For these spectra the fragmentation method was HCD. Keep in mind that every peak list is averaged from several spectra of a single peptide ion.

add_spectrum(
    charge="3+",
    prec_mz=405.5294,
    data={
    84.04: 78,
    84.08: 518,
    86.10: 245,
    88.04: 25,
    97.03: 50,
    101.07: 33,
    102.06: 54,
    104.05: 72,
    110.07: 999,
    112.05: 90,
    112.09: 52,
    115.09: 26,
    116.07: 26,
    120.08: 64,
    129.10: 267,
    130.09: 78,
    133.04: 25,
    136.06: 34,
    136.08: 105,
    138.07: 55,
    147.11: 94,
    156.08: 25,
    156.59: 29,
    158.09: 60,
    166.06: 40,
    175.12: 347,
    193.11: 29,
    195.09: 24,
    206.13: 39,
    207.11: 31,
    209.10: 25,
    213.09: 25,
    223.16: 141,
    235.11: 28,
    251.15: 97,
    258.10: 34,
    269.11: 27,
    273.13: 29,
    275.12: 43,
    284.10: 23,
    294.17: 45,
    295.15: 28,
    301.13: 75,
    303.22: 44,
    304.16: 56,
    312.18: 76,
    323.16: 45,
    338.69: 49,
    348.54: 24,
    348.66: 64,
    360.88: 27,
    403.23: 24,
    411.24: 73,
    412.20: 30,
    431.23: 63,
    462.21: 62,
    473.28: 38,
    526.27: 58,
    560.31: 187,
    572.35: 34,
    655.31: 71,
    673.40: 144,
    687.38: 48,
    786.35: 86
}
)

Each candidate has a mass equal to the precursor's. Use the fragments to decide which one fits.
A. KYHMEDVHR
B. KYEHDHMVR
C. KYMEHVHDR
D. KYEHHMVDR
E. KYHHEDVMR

Answer: A (KYHMEDVHR). The b and y ion matches total 9 for A, 2 for B, 3 for C, 2 for D and 3 for E.

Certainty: firm
Peaks accounted for:
84.04	immonium E-H2O
84.08	immonium K-NH3
88.04	immonium D
102.06	immonium E
104.05	immonium M
110.07	immonium H
112.09	immonium R-NH3
136.08	immonium Y
156.59	y2²⁺
158.09	y1-NH3
175.12	y1
206.13	y3²⁺
294.17	y2-H2O
295.15	y2-NH3
312.18	y2
411.24	y3
412.20	b3-NH3
462.21	y7²⁺
526.27	y4
655.31	y5
786.35	y6